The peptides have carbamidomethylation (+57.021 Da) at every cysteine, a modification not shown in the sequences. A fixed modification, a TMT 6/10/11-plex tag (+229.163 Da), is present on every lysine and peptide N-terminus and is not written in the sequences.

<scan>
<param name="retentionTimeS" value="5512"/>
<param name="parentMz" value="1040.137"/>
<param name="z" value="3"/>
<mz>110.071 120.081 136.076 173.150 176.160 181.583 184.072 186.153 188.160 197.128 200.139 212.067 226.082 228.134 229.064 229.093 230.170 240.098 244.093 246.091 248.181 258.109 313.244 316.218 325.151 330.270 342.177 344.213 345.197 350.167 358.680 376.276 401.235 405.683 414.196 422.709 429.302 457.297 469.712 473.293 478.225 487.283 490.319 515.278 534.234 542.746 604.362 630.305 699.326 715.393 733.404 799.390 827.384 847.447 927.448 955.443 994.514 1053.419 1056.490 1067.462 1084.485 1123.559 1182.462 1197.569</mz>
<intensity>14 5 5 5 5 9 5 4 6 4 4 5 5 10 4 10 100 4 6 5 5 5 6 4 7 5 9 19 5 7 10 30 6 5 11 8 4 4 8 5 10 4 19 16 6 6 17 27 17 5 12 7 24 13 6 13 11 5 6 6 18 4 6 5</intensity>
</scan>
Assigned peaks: 376.276 = y1, 490.319 = y2, 604.362 = y3, 733.404 = y4, 847.447 = y5, 994.514 = y6, 1123.559 = y7, 344.213 = b1, 401.235 = b2, 515.278 = b3, 630.305 = b4, 1053.419 = b7, 1182.462 = b8, 473.293 = y2-NH3, 715.393 = y4-H2O, 699.326 = b5-H3PO4, 827.384 = b6-H3PO4, 955.443 = b7-H3PO4, 1084.485 = b8-H3PO4, 1197.569 = b9-H3PO4, 316.218 = a1, 487.283 = a3, 200.139 = internal-IN-CO, 226.082 = internal-NE-H2O, 228.134 = internal-IN, 229.093 = internal-NN, 240.098 = internal-QE-H2O, 244.093 = internal-NE, 246.091 = internal-NM, 258.109 = internal-QE, 342.177 = internal-INN, 120.081 = imm F, 230.170 = intact tag
Proposed peptides:
1) NGNDS(+79.97)QQEINNLNMNEFNENNK 99%
Modified residues: phosphorylation on S5; Chemical formula: C118[13C]8H199N36[15N]2O50PS; Intensity explained: 69%; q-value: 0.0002; Protein match: Uncharacterized protein (PF3D7_0306100, O97243); Protein positions: 68-89; Species: Plasmodium falciparum; Precursor neutral mass: 3117.389 Da

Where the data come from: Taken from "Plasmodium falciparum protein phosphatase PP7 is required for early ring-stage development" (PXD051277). Sample origin: Plasmodium falciparum 3D7. Proteins were subjected to digestion with trypsin. Instrument = Orbitrap Eclipse; fragmentation = HCD.